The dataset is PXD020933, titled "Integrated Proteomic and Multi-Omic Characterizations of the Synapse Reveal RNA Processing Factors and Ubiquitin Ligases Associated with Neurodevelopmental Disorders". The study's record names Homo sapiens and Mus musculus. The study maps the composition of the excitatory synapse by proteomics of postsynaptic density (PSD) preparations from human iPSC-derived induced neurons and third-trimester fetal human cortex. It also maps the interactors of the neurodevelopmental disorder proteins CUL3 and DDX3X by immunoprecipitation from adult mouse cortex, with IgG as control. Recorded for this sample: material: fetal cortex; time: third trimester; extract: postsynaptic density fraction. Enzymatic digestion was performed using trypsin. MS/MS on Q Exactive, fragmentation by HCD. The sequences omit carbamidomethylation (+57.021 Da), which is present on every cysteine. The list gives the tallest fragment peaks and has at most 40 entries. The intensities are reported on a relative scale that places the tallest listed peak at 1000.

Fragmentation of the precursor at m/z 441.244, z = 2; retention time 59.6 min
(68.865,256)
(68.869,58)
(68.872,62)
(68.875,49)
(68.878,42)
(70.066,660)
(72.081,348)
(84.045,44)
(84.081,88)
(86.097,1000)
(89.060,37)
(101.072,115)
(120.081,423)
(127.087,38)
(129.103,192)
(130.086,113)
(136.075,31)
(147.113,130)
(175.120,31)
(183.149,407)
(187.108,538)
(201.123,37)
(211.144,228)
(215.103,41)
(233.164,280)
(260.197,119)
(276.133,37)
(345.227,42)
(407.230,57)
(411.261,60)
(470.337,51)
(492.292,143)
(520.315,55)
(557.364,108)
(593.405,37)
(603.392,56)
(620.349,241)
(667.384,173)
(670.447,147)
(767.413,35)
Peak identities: 147.11 y1 +K; 260.20 y2 +L; 407.23 y3 +M(+15.99); 520.32 y4 +L; 667.38 y5 +F; 215.10 b2 +DV; 129.10 y1-H2O; 130.09 y1-NH3; 187.11 a2; 72.08 immonium V; 84.08 immonium K-NH3; 86.10 immonium L/I; 120.08 immonium F
Peptide call: DVFLM(+15.99)LK
Probability: 0.99
Next best: none found
PTMs: oxidation on M5 | Chemical formula: C41H68N8O11S | Monoisotopic mass: 880.4728 Da | Intensity explained: 50% | Residues whose order the peaks leave open: D1-V2